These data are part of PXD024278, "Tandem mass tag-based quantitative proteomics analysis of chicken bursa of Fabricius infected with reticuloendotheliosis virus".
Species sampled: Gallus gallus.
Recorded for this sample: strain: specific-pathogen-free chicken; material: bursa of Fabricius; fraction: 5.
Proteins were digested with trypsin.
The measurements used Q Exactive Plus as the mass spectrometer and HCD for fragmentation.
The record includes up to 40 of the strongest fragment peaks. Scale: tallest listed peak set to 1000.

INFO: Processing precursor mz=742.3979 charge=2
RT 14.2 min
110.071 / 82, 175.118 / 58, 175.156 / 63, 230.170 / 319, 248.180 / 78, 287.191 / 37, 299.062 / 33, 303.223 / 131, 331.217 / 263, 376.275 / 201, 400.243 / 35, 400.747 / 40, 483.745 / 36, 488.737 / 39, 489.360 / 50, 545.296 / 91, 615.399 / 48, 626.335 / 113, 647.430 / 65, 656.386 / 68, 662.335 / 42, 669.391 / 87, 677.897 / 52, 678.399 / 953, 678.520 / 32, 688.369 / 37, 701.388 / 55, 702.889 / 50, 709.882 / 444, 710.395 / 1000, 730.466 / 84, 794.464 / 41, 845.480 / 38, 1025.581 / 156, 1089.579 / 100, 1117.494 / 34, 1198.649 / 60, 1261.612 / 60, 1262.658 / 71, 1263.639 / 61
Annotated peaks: 376.275: y1 | 489.360: y2 | 647.430: y4 | 794.464: y5 | 331.217: b1 | 730.466: y5-CH4SO | 1089.579: y8-CH4SO | 626.335: b4-CH4SO | 303.223: a1 | 710.395: precursor-CH4SO++ | 230.170: intact tag
Top hit: [TMT6plex]-TPM[Oxidation]DM[Oxidation]GTIK[TMT6plex]
ID confidence: highly likely
Theoretical neutral mass: 1482.7828 Da; Precursor mass error: -1.0 ppm; Explained intensity: 45%; Backbone bonds with an ion: 5 of 8; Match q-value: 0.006; Source protein: Bromodomain containing 4 (BRD4, A0A8V0XER3); Location: 121-129; Observed mass: 1482.781 Da; Order taken from the database: P2-D4, G6-T7